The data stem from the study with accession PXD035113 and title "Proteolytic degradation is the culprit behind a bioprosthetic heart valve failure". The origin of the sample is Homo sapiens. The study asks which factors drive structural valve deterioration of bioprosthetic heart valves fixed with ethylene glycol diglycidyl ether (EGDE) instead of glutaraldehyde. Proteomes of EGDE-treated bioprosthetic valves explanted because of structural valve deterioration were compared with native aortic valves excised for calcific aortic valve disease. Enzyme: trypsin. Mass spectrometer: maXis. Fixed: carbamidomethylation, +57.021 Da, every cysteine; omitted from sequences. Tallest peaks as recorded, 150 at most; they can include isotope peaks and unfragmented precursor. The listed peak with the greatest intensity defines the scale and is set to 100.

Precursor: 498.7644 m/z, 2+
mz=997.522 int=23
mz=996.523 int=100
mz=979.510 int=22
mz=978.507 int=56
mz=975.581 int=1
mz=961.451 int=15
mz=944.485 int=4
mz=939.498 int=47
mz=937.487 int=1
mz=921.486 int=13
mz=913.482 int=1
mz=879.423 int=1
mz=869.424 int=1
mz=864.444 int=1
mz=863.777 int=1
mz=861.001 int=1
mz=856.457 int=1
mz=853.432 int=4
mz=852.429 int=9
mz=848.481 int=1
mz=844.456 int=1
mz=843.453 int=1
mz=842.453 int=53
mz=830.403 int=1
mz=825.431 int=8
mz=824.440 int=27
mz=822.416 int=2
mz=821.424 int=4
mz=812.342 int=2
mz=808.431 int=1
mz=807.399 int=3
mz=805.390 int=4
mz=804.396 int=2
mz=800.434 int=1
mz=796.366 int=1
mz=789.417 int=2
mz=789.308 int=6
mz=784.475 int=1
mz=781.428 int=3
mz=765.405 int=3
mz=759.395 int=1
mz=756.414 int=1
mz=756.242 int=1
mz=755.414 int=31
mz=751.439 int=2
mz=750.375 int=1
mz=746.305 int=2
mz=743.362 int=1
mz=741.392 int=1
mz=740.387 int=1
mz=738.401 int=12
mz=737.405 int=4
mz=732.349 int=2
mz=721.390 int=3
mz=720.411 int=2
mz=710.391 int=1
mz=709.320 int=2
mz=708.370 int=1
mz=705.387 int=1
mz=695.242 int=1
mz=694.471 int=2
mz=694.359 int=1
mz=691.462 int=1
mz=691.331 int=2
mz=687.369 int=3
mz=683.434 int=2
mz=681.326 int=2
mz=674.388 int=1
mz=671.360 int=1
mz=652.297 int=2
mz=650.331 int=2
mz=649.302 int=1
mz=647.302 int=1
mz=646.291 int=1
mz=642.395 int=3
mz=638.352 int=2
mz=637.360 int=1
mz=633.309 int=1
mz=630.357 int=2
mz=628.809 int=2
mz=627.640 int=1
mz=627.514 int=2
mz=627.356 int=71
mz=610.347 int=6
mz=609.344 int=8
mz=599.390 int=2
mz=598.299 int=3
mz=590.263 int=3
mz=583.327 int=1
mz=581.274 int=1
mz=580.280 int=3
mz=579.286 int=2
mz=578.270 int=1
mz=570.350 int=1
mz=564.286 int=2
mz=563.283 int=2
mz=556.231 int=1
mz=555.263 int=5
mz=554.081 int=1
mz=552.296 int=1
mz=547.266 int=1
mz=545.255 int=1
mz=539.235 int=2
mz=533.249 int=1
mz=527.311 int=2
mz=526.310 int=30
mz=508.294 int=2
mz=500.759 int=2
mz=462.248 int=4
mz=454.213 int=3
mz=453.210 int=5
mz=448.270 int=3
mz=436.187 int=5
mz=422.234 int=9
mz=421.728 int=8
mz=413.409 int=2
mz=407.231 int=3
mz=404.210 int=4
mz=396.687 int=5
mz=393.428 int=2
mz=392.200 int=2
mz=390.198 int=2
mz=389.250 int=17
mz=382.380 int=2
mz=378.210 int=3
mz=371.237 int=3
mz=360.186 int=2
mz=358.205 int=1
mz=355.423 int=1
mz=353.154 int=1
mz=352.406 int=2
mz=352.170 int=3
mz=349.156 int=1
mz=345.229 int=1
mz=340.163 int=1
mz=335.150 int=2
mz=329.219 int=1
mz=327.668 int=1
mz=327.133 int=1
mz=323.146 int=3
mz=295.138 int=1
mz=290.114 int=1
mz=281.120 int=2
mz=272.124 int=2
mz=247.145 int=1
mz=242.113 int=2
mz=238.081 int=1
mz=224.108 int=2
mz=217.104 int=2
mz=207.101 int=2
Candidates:
* GPSQTHTIR: confident
Mods: none
Formula: C41H69N15O14
Calculated monoisotopic mass: 995.5148 Da
Precursor error: -0.6 ppm
Precursor neutral mass: 995.514 Da
Order not shown by the fragments: none
Fragment matches: {"242.113": "b_3", "340.163": "int(THT)", "371.237": "y_3-H2O", "378.210": "y_6^2", "389.250": "y_3", "421.728": "y_7^2", "453.210": "b_5-H2O", "508.294": "y_4-H2O", "526.310": "y_4", "527.311": "y_4 isotope", "590.263": "b_6-H2O", "609.344": "y_5-H2O", "610.347": "y_5-H2O isotope", "627.356": "y_5", "681.326": "a_7", "709.320": "b_7", "737.405": "y_6-H2O", "755.414": "y_6", "756.414": "y_6 isotope", "804.396": "b_8-H2O", "805.390": "b_8-NH3", "822.416": "b_8", "824.440": "y_7-H2O", "825.431": "y_7-NH3", "842.453": "y_7", "843.453": "y_7 isotope", "844.456": "y_7 2nd isotope", "921.486": "y_8-H2O", "939.498": "y_8", "996.523": "prec", "997.522": "prec isotope"}